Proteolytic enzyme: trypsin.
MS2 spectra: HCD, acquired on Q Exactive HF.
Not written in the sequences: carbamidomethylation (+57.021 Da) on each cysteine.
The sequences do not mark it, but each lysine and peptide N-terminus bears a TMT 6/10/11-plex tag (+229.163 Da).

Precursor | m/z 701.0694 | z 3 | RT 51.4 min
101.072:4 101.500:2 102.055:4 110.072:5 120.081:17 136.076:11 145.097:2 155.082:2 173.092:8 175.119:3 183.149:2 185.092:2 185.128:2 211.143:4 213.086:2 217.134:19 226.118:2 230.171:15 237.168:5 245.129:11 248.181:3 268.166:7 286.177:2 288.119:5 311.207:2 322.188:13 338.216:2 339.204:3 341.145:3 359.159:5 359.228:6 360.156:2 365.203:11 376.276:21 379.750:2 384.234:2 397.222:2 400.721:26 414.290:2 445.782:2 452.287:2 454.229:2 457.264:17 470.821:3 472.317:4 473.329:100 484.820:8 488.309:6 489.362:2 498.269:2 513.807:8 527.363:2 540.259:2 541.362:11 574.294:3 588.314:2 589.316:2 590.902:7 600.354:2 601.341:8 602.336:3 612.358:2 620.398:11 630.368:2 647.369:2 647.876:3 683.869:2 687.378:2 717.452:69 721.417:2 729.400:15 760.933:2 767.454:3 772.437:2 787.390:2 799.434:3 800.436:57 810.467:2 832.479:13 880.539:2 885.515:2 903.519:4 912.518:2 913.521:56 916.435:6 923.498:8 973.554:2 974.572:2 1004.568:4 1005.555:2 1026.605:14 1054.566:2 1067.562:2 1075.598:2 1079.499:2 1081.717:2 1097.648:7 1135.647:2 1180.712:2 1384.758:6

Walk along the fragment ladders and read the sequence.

The precursor at m/z 701.0694 with charge 3+ has a neutral mass of 2100.186 Da.

y ladder, starting at 19.018 for water plus a proton, read from the C-terminus:
y1 376.276: +357.258 = K(+229.16)
y2 473.329: +97.053 = P
y3 620.398: +147.069 = F
y4 717.452: +97.054 = P
y5 832.479: +115.027 = D
y6 903.519: +71.040 = A
y7 1004.568: +101.049 = T
y8 1075.598: +71.030 = A
MH+ exceeds the last y ion by 1025.60, corresponding to unidentified residues

b ions: N-terminus first, starting mass one proton (1.007):
b(n) 601.341: +600.334 = unidentified residues
b(n) 729.400: +128.059 = Q
b(n) 800.436: +71.036 = A
b(n) 913.521: +113.085 = L/I
b(n) 1026.605: +113.084 = L/I
b(n) 1097.648: +71.043 = A
b(n) 1384.758: +287.110 = maybe T + W; order not shown

These singly charged ions give only part of the sequence: <600.334>QALLATADPFPK. Any L could be I.

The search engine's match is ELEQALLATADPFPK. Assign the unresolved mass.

Gap 600.334 -> [+229.1629]-ELE (600.332)
Peptide mass: 2100.187 Da (calculated).

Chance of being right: 99%
Fragment matches: 101.07 = imm Q, 102.06 = imm E, 120.08 = imm F, 145.10 = internal AT-CO, 155.08 = internal AT-H2O, 173.09 = internal AT, 185.09 = internal DP-CO, 185.13 = internal AL, 213.09 = internal DP, 217.13 = internal PF-CO, 230.17 = cleaved tag, 237.17 = y2++, 245.13 = internal PF, 268.17 = internal LAT-H2O, 286.18 = internal LAT, 288.12 = internal TAD, 359.16 = internal ATAD, 359.23 = y4++, 360.16 = internal DPF, 376.28 = y1, 473.33 = y2, 601.34 = b3, 620.40 = y3, 717.45 = y4, 729.40 = b4, 772.44 = a5, 800.44 = b5, 832.48 = y5, 885.52 = y6-H2O, 903.52 = y6, 913.52 = b6, 1004.57 = y7, 1026.61 = b7, 1075.60 = y8, 1097.65 = b8, 1384.76 = b11